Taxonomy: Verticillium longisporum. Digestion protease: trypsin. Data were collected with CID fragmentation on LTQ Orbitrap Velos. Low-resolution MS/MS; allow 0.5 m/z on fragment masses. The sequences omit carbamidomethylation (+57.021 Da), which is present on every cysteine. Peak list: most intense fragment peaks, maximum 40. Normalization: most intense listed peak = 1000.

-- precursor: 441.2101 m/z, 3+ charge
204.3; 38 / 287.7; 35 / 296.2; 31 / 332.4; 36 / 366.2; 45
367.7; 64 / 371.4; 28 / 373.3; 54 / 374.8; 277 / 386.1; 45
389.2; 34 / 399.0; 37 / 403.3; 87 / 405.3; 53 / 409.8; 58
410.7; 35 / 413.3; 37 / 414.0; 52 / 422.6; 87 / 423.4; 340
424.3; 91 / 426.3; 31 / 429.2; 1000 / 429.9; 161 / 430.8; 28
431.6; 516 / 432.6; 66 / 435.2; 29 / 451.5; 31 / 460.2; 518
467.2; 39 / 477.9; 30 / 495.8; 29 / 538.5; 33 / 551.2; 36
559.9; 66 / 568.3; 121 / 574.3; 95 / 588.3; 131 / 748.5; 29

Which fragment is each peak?
ion	m/z
y5 or b5	460.2
y8^2 or b8^2	431.6
y7^2	374.8
y6	588.3
y11^2	568.3
b6	574.3
b8-H2O^2 or y8-H2O^2	422.6
y4	403.3
b7^2	367.7
y9^2	467.2
y2	204.3
b6^2	287.7
b4	389.2
y7	748.5
b10^2	495.8

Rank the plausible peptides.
{"VSTTANCQGAQGK": 0.99}